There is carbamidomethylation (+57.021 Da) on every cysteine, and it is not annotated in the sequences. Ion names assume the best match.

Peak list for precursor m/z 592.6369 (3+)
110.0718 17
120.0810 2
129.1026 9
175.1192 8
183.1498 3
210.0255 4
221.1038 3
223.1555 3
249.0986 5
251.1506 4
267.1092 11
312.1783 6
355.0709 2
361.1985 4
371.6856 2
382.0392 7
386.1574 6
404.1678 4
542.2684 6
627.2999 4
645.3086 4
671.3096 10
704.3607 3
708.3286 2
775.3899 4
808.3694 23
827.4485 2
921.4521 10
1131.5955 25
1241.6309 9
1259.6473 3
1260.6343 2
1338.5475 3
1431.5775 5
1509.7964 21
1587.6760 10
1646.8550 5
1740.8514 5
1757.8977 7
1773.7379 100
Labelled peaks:
  175.1192 y1+
  312.1783 y2+
  542.2684 y4+
  671.3096 y5+
  808.3694 y6+
  921.4521 y7+
  1131.5955 y9+
  1259.6473 y10+
  1509.7964 y12+
  1646.8550 y13+
  267.1092 b2+
  404.1678 b3+
  645.3086 b5+
  371.6856 b6++
  1241.6309 y10-H2O+
  249.0986 b2-H2O+
  386.1574 b3-H2O+
  627.2999 b5-H2O+
  223.1555 internal HI-CO
  251.1506 internal HI
  110.0718 Imm-H
Assignment: EHHIQPIIHETEHR (99%)
Molecular formula: C77H118N26O23
Monoisotopic mass: 1774.8863 Da
Bond coverage: 12 of 13
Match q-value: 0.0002
Protein match: Uncharacterized protein (ACA1_296050, L8HLH1)
Order taken from the database: T11-E12

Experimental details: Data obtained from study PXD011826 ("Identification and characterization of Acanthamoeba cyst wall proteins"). Organism(s): Acanthamoeba castellanii str. Neff. Proteomic identification of cyst wall proteins of Acanthamoeba castellanii from purified mature cyst walls. Biological replicates were digested in solution or in gel with trypsin or chymotrypsin and analysed by LC-MS/MS to identify lectin families. Sample conditions: strain: Neff; material: purified mature cyst walls. The protease here was trypsin.